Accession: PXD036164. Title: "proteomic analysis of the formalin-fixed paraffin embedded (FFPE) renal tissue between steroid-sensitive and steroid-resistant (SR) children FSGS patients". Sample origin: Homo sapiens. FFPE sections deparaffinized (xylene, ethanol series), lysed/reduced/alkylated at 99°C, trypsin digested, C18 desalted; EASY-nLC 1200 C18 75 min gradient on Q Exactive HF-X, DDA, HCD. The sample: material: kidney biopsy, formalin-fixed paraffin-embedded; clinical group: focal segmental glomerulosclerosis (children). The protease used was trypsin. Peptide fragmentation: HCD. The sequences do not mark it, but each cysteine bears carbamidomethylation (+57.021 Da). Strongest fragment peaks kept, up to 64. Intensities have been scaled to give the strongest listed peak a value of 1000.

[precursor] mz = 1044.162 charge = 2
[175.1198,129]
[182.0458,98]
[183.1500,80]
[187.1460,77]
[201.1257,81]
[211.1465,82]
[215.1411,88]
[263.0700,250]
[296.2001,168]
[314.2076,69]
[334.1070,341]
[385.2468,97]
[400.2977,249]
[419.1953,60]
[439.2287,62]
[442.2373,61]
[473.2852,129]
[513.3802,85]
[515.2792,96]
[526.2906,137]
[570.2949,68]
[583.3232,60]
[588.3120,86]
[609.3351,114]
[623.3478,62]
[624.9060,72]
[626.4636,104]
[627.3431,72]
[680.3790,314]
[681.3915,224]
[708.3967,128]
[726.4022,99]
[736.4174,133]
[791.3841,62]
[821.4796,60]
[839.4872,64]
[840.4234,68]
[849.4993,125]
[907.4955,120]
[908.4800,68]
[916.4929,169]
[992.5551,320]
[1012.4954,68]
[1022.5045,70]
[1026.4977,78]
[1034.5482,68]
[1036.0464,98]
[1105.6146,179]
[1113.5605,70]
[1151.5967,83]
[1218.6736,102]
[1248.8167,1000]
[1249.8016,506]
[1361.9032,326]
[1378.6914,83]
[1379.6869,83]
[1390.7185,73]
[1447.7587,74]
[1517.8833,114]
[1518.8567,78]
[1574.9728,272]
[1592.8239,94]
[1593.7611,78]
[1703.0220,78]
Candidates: {"VTIAQGGVLPNIQAVLLPK[+28.0313]K": 0.85}
Share of listed intensity explained: 35% | Neutral mass: 2086.309 Da | Order not shown by the fragments: V1-T2, P10-V15, P18-K20
Peak annotations:
b_2	201.1257
b_3-H2O	296.2001
b_3	314.2076
b_4	385.2468
y_3	400.2977
y_4	513.3802
b_7-H2O	609.3351
y_11^2	624.9060
y_5	626.4636
b_7	627.3431
b_8-H2O	708.3967
b_8	726.4022
b_9-H2O	821.4796
b_9	839.4872
y_11	1248.8167
y_12	1361.9032
y_15	1574.9728